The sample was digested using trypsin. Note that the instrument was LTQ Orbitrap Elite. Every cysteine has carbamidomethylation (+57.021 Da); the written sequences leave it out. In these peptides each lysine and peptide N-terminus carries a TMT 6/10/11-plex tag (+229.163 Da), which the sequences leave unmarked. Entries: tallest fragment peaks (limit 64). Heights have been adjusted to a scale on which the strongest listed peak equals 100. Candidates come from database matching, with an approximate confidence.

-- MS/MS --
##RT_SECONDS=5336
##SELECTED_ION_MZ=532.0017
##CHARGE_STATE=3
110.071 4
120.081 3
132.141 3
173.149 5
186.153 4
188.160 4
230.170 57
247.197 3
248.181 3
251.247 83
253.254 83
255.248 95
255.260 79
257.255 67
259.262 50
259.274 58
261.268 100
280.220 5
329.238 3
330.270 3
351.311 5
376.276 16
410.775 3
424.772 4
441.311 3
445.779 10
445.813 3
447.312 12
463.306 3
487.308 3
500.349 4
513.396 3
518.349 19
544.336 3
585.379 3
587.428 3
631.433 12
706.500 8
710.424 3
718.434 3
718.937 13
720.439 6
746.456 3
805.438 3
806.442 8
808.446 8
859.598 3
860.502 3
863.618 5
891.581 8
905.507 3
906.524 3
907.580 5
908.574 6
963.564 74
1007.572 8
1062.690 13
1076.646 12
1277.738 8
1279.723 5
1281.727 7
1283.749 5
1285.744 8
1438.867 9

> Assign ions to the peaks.
120.08: F immonium; 230.17: tag ion; 376.28: y1; 424.77: b3^2; 447.31: y2; 518.35: y3; 587.43: b1; 631.43: y4; 706.50: a2; 746.46: y5; 860.50: y6; 963.56: b4; 1007.57: y7; 1076.65: b5

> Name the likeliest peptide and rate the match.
{"KFNDLAAK": "99%"}